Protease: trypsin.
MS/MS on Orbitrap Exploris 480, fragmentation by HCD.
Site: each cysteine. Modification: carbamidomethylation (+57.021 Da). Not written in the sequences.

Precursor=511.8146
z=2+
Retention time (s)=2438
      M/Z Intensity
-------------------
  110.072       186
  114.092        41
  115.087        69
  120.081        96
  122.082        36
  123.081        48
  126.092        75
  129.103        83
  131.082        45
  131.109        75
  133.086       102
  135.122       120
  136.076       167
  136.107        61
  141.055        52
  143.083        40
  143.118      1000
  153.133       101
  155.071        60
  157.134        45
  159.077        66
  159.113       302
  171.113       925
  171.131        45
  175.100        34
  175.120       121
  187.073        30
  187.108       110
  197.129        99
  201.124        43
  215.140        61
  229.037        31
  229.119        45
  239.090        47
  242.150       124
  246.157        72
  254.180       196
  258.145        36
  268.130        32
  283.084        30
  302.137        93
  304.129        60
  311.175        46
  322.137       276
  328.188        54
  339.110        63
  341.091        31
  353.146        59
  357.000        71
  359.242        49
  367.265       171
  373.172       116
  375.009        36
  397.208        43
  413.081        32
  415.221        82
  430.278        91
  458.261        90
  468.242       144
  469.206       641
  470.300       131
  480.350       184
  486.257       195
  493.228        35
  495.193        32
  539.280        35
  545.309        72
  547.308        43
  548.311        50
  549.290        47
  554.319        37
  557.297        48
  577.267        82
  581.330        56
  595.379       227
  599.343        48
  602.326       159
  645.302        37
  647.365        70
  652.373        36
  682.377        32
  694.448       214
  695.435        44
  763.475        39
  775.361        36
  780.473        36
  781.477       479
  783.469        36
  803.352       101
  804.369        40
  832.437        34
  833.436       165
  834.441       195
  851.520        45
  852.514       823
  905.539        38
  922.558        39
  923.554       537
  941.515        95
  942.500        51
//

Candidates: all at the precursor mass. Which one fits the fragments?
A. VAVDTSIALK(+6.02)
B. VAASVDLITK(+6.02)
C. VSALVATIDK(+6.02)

Pick B, VAASVDLITK(+6.02). b and y ions matched: 5 for A, 11 for B and 5 for C.

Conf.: very high
Interpreted peaks: AA-CO internal = 115.09, AS-CO internal = 131.08, y_1-H2O = 135.12, y_1-NH3 = 136.11, AA internal = 143.08, a_2 = 143.12, y_1 = 153.13, AS internal = 159.08, SV-CO internal = 159.11, b_2 = 171.11, SV internal = 187.11, IT-H2O internal = 197.13, DL-CO internal = 201.12, IT internal = 215.14, DL internal = 229.12, b_3 = 242.15, y_2 = 254.18, ASV internal = 258.15, SVD internal = 302.14, b_4-H2O = 311.18, VDL internal = 328.19, y_3 = 367.27, ASVD internal = 373.17, SVDL internal = 415.22, y_4 = 480.35, y_5 = 595.38, y_6 = 694.45, y_7 = 781.48, y_8 = 852.51, y_9-H2O = 905.54, y_9 = 923.55